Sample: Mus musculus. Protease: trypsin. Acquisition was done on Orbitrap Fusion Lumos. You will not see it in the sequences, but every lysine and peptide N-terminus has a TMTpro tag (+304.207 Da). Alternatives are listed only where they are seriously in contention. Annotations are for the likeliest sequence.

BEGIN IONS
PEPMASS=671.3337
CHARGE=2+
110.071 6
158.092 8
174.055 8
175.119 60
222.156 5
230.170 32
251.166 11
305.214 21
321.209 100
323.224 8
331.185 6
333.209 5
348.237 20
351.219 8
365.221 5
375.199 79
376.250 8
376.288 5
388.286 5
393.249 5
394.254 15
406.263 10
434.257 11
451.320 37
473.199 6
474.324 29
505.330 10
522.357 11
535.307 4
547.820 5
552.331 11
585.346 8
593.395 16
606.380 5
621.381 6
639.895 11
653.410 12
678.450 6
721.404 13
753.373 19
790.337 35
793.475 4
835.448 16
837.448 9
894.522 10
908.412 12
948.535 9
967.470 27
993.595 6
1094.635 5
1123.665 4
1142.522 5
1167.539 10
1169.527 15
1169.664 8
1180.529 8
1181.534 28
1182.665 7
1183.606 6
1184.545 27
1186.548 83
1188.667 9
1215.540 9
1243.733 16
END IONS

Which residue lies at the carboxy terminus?
Arginine, R.

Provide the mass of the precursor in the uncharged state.
1340.653 Da, which is the difference m/z − 1.00728 multiplied by 2.

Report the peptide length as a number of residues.
8 residues long.

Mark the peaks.
y1 +R 175.12
y3 +AE 375.20
y7 908.41
b1 +E 434.26
b2 +T 535.31
b3 +W[Dioxidation] 753.37
b5 +VD 967.47
b7 +AE 1167.54
y1-NH3 158.09
y4-NH3 473.20
y6-NH3 790.34
a1 406.26
intact tag 305.21

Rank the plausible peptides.
ETW[Dioxidation]VDAER
Confidence: 90%

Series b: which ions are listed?
b1, b2, b3, b5 and b7.

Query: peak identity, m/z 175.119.
At m/z 175.119 the ion is y1, which denotes the last residue (R), charge 1+.